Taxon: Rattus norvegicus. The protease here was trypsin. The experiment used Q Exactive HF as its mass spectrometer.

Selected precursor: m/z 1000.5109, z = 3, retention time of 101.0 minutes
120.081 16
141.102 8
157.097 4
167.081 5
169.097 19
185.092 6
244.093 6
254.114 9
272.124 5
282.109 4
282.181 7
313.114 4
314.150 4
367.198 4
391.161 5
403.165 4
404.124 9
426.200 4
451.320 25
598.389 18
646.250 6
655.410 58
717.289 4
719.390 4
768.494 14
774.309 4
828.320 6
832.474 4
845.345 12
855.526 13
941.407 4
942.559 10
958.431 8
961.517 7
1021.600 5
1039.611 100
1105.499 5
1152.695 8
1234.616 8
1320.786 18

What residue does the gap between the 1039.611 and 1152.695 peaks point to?
Here the gap is 113.084, a match for leucine or isoleucine (L/I) with its residue mass of 113.084.

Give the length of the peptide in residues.
25 residues.

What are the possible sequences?
NEC[+57.0215]LEAGALFQDPSFPALPSSLGFK[+304.2071] (99%)

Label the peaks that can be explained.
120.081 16 imm. F
141.102 8 PA-28 internal
157.097 4 PS-28 internal
167.081 5 PS-18 internal
169.097 19 PA internal
185.092 6 PS internal
244.093 6 b2
254.114 9 PSS-18 internal
272.124 5 PSS internal
282.109 4 ?
282.181 7 PAL internal
313.114 4 ?
314.150 4 ?
367.198 4 ?
391.161 5 FQD internal
403.165 4 EC[+57.0215]L internal
404.124 9 b3
426.200 4 ?
451.320 25 y1
598.389 18 y2
646.250 6 b5
655.410 58 y3
717.289 4 b6
719.390 4 ?
768.494 14 y4
774.309 4 b7
828.320 6 b8-17
832.474 4 ?
845.345 12 b8
855.526 13 y5
941.407 4 b9-17
942.559 10 y6
958.431 8 b9
961.517 7 ?
1021.600 5 y7-18
1039.611 100 y7
1105.499 5 b10
1152.695 8 y8
1234.616 8 ?
1320.786 18 y10

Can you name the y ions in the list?
y1, y2, y3, y4, y5, y6, y7, y8 and y10.